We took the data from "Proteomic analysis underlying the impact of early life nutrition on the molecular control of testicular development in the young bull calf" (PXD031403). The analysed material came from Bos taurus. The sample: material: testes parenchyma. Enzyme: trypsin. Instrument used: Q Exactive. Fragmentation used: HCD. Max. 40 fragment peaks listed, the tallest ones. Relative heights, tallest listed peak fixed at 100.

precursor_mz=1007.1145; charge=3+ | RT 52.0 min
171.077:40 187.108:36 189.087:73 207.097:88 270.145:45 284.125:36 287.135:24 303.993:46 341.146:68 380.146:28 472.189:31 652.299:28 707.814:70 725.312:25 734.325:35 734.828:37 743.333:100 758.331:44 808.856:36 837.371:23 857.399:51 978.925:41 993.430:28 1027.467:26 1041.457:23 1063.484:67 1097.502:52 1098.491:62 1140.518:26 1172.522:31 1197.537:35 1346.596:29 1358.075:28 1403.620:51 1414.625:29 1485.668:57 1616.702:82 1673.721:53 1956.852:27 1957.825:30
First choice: YTDLPHGATSENQAMGPADPASESTGQVST
Confidence: very likely
Alternative assignments: nothing close
Modified residues: none; Chemical formula: C124H191N35O51S; Theoretical neutral mass: 3018.3149 Da; Precursor mass error: +2.2 ppm; Matched intensity: 66%; Backbone bonds with an ion: 9 of 29; From protein: dCTP pyrophosphatase 1 (DCTPP1, Q32KY6); Residues whose order the peaks leave open: Y1-D3, L4-E11, N12-Q13, P17-D19, A21-V28, S29-T30
What each peak is:
171.077 40 ?
187.108 36 int. VS
189.087 73 y2-H2O
207.097 88 y2
270.145 45 ?
284.125 36 int. PAD
287.135 24 int. TGQ
303.993 46 ?
341.146 68 int. GPAD
380.146 28 b3
472.189 31 ?
652.299 28 ?
707.814 70 b13(2+)
725.312 25 ?
734.325 35 b14-H2O(2+)
734.828 37 b14-NH3(2+)
743.333 100 b14(2+)
758.331 44 ?
808.856 36 b15(2+)
837.371 23 b16(2+)
857.399 51 ?
978.925 41 b19(2+)
993.430 28 ?
1027.467 26 b20(2+)
1041.457 23 ?
1063.484 67 y11
1097.502 52 ?
1098.491 62 ?
1140.518 26 ?
1172.522 31 b11
1197.537 35 ?
1346.596 29 y14
1358.075 28 ?
1403.620 51 y15
1414.625 29 b13
1485.668 57 b14
1616.702 82 b15
1673.721 53 b16
1956.852 27 b19
1957.825 30 ?